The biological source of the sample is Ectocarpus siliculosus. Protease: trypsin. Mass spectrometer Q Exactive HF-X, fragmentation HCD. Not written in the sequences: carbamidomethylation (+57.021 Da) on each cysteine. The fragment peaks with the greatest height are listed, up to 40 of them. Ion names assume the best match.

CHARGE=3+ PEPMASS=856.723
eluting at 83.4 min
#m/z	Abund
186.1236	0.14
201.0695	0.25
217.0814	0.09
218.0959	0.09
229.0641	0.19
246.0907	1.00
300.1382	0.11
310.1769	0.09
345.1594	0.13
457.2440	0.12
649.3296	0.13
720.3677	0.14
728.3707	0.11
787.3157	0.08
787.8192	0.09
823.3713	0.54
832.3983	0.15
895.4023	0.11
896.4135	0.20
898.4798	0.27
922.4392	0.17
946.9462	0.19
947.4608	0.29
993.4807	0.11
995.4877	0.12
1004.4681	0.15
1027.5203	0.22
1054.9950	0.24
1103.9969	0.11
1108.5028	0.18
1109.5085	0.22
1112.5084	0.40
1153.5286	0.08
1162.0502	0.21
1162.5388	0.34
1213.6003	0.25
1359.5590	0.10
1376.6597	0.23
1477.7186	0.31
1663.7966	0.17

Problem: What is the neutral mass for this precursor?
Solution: 2567.147 Da, which is the difference m/z − 1.00728 multiplied by 3.

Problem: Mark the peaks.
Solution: y2 (310.18) | y3 (457.24) | y5 (728.37) | y7 (898.48) | y8 (1027.52) | y9 (1213.60) | y10 (1376.66) | y11 (1477.72) | y12 (1663.80) | y12 2+ (832.40) | y13 2+ (896.41) | y14 2+ (946.95) | y15 2+ (1004.47) | y16 2+ (1055.00) | y17 2+ (1112.51) | y18 2+ (1162.05) | b2 (246.09) | b3 (345.16) | y17-NH3 2+ (1104.00) | y18-NH3 2+ (1153.53) | b2-NH3 (229.06) | a2 (218.10) | int. DT (217.08)

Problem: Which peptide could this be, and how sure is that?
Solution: MNVDTDTQWTYWEGIRDFYK
Confidence: almost certain

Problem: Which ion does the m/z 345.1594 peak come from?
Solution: What appears at m/z 345.1594 is b3, namely the first 3 residues (MNV), charge 1+.